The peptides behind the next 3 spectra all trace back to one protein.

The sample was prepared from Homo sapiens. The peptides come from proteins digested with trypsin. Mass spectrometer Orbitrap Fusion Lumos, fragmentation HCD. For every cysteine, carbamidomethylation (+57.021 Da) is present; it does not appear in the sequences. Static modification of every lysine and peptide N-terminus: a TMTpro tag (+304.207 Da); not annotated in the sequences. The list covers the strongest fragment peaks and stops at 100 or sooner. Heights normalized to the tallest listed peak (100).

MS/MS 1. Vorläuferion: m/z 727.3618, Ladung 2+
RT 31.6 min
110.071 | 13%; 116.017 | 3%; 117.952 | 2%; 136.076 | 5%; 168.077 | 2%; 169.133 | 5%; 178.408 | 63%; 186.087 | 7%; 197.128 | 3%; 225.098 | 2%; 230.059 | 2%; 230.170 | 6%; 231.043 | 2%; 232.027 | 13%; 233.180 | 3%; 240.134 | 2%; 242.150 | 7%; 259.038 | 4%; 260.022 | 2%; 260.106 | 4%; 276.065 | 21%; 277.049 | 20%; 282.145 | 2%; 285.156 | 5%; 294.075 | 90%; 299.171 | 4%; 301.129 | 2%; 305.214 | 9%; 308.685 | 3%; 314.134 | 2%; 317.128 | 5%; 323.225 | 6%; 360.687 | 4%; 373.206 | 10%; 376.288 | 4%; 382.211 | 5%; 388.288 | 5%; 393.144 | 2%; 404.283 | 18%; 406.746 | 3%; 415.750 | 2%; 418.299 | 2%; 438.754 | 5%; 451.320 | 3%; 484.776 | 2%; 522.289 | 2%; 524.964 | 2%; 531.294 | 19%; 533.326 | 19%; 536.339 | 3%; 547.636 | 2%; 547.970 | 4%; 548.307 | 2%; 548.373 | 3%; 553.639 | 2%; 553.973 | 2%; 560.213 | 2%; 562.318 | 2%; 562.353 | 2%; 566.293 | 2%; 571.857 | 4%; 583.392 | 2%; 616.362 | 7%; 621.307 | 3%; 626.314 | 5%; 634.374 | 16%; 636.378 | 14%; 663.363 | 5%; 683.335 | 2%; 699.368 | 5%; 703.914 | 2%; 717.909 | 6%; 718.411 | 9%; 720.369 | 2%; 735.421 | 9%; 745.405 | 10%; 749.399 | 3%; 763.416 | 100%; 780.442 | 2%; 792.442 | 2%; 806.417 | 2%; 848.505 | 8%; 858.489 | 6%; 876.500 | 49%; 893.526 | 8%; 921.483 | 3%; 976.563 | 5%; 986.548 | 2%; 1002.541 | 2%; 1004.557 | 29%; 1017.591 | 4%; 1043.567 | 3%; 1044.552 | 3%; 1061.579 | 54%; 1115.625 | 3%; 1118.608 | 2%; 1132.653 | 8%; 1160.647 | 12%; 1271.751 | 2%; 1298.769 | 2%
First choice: VETELQGVCD
Confidence in the match: confident, 99%
Fragment assignments:
mz,ion
186.087,int(QG)
242.150,int(LQ)
260.106,int(VC)
276.065,y2-H2O
285.156,int(QGV)
294.075,y2
299.171,int(LQG)
305.214,cleaved tag
317.128,int(GVC)
376.288,a1
393.144,y3
404.283,b1
533.326,b2
560.213,y5-H2O
616.362,b3-H2O
634.374,b3
735.421,a4
745.405,b4-H2O
763.416,b4
848.505,a5
858.489,b5-H2O
876.500,b5
976.563,a6
986.548,b6-H2O
1004.557,b6
1043.567,b7-H2O
1044.552,b7-NH3
1061.579,b7
1132.653,a8
1160.647,b8

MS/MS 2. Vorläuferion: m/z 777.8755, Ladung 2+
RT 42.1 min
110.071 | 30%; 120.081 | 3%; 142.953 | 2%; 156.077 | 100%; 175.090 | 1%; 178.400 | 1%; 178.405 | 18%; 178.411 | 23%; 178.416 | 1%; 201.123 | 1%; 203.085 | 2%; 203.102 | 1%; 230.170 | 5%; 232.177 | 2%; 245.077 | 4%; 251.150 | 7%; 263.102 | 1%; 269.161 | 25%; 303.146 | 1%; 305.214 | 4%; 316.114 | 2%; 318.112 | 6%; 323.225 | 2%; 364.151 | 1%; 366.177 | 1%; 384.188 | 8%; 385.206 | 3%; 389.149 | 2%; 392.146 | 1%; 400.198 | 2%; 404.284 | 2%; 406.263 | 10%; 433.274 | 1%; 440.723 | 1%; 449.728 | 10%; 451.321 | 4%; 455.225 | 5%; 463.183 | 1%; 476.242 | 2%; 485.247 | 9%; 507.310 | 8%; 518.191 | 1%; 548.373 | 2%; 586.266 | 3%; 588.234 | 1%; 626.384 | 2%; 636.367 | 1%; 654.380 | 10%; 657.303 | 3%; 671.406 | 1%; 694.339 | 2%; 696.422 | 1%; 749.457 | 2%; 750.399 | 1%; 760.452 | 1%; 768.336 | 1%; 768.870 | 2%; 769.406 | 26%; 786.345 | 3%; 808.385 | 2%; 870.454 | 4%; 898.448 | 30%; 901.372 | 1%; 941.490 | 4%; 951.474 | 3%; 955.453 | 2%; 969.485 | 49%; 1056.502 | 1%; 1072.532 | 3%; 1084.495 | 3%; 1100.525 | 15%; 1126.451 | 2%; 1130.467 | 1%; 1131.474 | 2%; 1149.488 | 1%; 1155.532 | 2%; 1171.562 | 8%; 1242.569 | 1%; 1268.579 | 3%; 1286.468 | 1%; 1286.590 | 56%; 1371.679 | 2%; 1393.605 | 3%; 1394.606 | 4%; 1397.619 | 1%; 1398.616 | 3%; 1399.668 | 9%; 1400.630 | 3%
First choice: TTFDEAMADLH
Confidence in the match: confident, 99%
Fragment assignments:
mz,ion
110.071,imm(H)
120.081,imm(F)
156.077,y1
175.090,int(AM-CO)
203.085,int(AM)
245.077,int(DE)
251.150,y2-H2O
263.102,int(FD)
269.161,y2
305.214,cleaved tag
316.114,int(DEA)
318.112,int(MAD)
364.151,int(TFD)
366.177,y3-H2O
384.188,y3
389.149,int(AMAD)
392.146,int(FDE)
406.263,b1
455.225,y4
463.183,int(FDEA)
507.310,b2
586.266,y5
626.384,a3
636.367,b3-H2O
654.380,b3
657.303,y6
768.336,y7-H2O
768.870,parent-H2O++
769.406,b4
786.345,y7
870.454,a5
898.448,b5
901.372,y8
941.490,a6
951.474,b6-H2O
969.485,b6
1072.532,a7
1100.525,b7
1131.474,y10-H2O
1149.488,y10
1171.562,b8
1268.579,b9-H2O
1286.590,b9
1371.679,a10
1399.668,b10

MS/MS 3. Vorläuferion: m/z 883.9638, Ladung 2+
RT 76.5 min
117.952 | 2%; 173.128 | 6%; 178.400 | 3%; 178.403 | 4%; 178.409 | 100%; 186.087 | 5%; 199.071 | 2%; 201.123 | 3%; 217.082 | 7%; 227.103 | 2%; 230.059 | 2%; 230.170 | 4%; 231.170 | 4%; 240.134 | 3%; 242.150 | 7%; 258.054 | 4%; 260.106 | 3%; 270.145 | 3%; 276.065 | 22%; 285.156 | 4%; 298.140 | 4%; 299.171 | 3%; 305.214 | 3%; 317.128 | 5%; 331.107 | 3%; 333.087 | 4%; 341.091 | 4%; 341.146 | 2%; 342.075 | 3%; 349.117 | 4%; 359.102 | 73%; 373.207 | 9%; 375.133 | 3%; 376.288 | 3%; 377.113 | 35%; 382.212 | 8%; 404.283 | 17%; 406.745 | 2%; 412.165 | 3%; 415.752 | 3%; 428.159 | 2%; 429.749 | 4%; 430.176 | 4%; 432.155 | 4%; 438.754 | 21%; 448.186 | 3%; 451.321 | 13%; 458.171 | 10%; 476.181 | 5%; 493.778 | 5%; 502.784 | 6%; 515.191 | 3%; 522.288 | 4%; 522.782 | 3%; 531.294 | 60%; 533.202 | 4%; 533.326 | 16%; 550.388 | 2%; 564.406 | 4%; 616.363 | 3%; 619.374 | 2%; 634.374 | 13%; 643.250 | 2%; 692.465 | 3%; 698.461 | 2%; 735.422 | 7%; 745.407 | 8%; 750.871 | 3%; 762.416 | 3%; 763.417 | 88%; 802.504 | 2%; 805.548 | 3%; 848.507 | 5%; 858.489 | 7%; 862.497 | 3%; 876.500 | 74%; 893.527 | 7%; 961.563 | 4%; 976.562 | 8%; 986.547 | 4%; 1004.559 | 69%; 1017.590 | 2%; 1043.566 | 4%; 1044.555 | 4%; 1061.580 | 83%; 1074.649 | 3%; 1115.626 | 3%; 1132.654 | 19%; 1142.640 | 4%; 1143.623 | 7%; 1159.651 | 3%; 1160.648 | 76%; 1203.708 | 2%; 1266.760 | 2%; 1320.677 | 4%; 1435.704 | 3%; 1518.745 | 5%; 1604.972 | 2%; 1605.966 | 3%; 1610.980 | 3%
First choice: VETELQGVCDTVL
Confidence in the match: confident, 99%
Fragment assignments:
mz,ion
173.128,int(TV-CO)
186.087,int(QG)
199.071,int(DT-H2O)
201.123,int(TV)
217.082,int(DT)
231.170,y2
242.150,int(LQ)
260.106,int(VC)
276.065,int(CD)
285.156,int(QGV)
299.171,int(LQG)
305.214,cleaved tag
317.128,int(GVC)
359.102,int(CDT-H2O)
375.133,int(VCD)
376.288,a1
377.113,int(CDT)
404.283,b1
432.155,int(GVCD)
476.181,int(VCDT)
533.326,b2
616.363,b3-H2O
634.374,b3
735.422,a4
745.407,b4-H2O
763.417,b4
848.507,a5
858.489,b5-H2O
876.500,b5
976.562,a6
986.547,b6-H2O
1004.559,b6
1043.566,b7-H2O
1044.555,b7-NH3
1061.580,b7
1132.654,a8
1142.640,b8-H2O
1143.623,b8-NH3
1160.648,b8
1320.677,b9
1435.704,b10
1518.745,b11-H2O

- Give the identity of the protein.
  14-3-3 protein sigma (SFN, P31947).

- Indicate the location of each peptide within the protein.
  VETELQGVCD (88-97), VETELQGVCDTVL (88-100), TTFDEAMADLH (196-206).

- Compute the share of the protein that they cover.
  Of 248 residues, they cover 24 (10%).